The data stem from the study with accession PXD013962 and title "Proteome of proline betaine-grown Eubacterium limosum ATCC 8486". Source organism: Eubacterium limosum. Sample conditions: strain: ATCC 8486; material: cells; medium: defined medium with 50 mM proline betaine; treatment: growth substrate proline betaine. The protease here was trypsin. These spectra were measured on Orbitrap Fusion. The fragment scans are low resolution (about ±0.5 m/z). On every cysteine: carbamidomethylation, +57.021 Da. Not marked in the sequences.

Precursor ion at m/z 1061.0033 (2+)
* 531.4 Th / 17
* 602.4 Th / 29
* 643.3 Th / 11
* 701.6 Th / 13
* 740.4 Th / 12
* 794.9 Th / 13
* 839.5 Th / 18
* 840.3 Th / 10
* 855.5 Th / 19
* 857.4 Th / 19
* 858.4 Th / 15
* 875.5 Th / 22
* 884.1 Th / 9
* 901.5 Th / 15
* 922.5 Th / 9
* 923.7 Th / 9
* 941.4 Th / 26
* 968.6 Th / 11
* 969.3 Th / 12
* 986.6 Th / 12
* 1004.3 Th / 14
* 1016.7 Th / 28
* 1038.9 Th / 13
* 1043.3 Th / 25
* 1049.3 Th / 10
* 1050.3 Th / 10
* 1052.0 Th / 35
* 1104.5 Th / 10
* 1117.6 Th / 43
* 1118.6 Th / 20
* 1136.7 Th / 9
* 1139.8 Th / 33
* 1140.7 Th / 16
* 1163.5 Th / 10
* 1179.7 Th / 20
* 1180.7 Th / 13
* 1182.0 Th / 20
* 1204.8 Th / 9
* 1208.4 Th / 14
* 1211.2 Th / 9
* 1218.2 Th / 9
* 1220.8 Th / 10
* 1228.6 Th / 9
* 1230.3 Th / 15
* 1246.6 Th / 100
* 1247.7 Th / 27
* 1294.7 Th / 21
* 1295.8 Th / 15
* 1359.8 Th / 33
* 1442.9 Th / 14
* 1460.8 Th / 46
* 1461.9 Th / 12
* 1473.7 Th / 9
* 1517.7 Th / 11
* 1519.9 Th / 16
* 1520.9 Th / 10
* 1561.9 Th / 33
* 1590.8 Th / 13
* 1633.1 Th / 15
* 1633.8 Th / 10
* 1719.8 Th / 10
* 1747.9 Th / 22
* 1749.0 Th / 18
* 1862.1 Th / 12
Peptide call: NCVDATTLETDEAVAEAALK [99%]
Molecular formula: C87H145N23O36S; Cleavages seen: 12 of 19; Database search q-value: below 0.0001; Neutral mass: 2119.992 Da; Order taken from the database: N1-V3, D4-A5, E12-A13, A17-K20
Interpreted peaks:
y12: 1246.6
y14: 1460.8
y11: 1117.6
precursor-H2O^2: 1052.0
y15: 1561.9
y13: 1359.8
y6: 602.4
y10: 1016.7
y12 M+1: 1247.7
y17: 1747.9
b8: 875.5
y11 M+1: 1118.6
b8-H2O: 857.4
y17 M+1: 1749.0
y5: 531.4
b14: 1519.9
y9: 901.5
y19^2 or b9: 1004.3
b15: 1590.8
y7: 701.6
y14 M+1: 1461.9
b6-H2O: 643.3
b16: 1719.8
b14 M+1: 1520.9
y12-H2O: 1228.6